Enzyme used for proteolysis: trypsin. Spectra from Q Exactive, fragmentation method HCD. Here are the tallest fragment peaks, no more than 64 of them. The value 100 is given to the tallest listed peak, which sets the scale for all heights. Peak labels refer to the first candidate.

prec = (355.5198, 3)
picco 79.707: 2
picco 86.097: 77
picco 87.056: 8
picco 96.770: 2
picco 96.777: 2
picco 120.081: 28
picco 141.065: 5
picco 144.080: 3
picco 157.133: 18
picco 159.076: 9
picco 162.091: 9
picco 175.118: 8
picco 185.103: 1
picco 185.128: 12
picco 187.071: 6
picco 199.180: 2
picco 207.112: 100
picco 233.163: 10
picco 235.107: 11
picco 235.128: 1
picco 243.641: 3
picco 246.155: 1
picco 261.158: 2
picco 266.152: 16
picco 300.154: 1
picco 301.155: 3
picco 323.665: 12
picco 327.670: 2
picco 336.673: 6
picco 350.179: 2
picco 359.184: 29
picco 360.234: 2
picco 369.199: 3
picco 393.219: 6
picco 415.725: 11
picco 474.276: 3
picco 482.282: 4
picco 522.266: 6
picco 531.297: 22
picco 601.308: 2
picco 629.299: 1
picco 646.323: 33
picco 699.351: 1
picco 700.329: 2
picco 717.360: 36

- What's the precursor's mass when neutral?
  First m/z − 1.00728, then × 3: 1063.538 Da.

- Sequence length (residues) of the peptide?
  Residue count: 9.

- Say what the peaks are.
  175.118 is y_1 +R | 360.234 is y_2 +K[Carbamidomethyl] | 474.276 is y_3 +N | 531.297 is y_4 +G | 266.152 is y_4++ | 646.323 is y_5 +D | 323.665 is y_5++ | 717.360 is y_6 +A | 359.184 is y_6++ | 415.725 is y_7++ +I | 235.107 is b_2 +SF | 629.299 is y_5-NH3 | 699.351 is y_6-H2O | 700.329 is y_6-NH3 | 350.179 is y_6-H2O++ | 207.112 is a_2 | 157.133 is internal IA-CO | 159.076 is internal AD-CO | 185.128 is internal IA | 187.071 is internal AD | 233.163 is internal FI-CO | 261.158 is internal FI | 300.154 is internal IAD | 86.097 is L/I immonium | 87.056 is N immonium | 120.081 is F immonium

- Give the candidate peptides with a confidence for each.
  SFIADGNK[Carbamidomethyl]R
Confidence: very likely

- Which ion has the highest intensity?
  m/z 207.112 is due to a_2, that is, the first 2 residues (SF), charge 1+, minus CO.